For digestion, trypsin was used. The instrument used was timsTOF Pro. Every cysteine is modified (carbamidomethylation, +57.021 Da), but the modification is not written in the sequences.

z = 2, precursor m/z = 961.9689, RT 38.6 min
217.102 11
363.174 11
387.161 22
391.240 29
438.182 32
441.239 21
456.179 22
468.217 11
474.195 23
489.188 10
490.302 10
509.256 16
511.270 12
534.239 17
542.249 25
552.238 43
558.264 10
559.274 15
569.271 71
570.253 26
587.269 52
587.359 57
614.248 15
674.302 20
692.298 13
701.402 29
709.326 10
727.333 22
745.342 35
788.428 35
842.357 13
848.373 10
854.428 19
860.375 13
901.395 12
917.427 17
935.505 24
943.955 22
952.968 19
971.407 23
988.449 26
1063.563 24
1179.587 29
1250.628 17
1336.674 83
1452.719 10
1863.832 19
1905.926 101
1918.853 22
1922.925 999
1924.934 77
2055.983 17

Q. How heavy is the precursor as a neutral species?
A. In daltons, 1921.923, from (m/z − 1.00728) × 2.

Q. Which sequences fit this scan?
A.
#1 SQGNSISADGAFSNPVLMK, probability 0.99

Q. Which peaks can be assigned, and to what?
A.
387.161 b4
391.240 y3
456.179 b5-H2O
474.195 b5
490.302 y4
569.271 b6-H2O
570.253 b6-NH3
587.269 b6
587.359 y5
674.302 b7
701.402 y6
727.333 b8-H2O
745.342 b8
788.428 y7
842.357 b9-H2O
854.428 y17++
860.375 b9
935.505 y8
952.968 parent-H2O++
971.407 b11-NH3
988.449 b11
1063.563 y10
1336.674 y13
1922.925 parent

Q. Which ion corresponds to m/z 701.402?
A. The ion at m/z 701.402 is y6, corresponding to the last 6 residues (NPVLMK), charge 1+.

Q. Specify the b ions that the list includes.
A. b4, b5, b6, b7, b8, b9 and b11.

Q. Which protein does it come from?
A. MFS transporter, NHS family, xanthosine permease (SAMN05444388_11599, A0A1M5V203), residues 402 to 420.

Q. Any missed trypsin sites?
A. Count: 0.